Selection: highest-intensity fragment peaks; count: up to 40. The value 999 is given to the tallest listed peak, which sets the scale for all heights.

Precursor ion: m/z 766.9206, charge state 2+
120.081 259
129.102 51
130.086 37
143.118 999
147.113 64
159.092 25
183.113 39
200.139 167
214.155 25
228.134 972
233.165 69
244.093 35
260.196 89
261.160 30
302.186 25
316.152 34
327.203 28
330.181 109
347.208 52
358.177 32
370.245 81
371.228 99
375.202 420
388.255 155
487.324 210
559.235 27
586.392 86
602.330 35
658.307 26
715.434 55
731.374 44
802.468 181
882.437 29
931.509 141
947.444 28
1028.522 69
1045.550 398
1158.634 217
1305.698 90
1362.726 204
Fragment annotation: 143.12: a1 | 228.13: b2 | 375.20: b3 | 1045.55: y9 | 120.08: imm F | 1158.63: y10 | 487.32: y4 | 1362.73: y12 | 802.47: y7 | 200.14: a2 | 388.26: y3 | 931.51: y8 | 371.23: y3-NH3 | 1305.70: y11 | 260.20: y2 | 586.39: y5 | 370.25: y3-H2O | 233.17: int. FL-CO | 147.11: y1 | 715.43: y6 | 347.21: a3 | 129.10: y1-H2O | 731.37: b6 | 130.09: y1-NH3 | 244.09: int. NE | 602.33: b5 | 316.15: int. SEV | 261.16: int. FL | 947.44: b8 | 327.20: int. VVQ
ID: [Carbamidomethyl]-LGFLNESEVVQLK
Confidence: 85%
Competing matches: none of these (15%)
Modifications: carbamidomethylation on the N-terminus
Molecular formula: C69H113N17O22
Calculated mass: 1531.8246 Da
Precursor error: +1.3 ppm
Share of listed intensity explained: 93%
Backbone bonds with an ion: 12 of 12
Residues the ladder does not order: none

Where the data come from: Sampled organism(s): Verticillium dahliae JR2. The sample: strain: JR2; material: mycelium; medium: simulated xylem medium; time: 2 days; extract: GFP pull-down eluate. Proteolysis: trypsin. The spectra were recorded on Q Exactive HF. Fragment m/z values are singly charged equivalents where a charge could be assigned, and as recorded otherwise.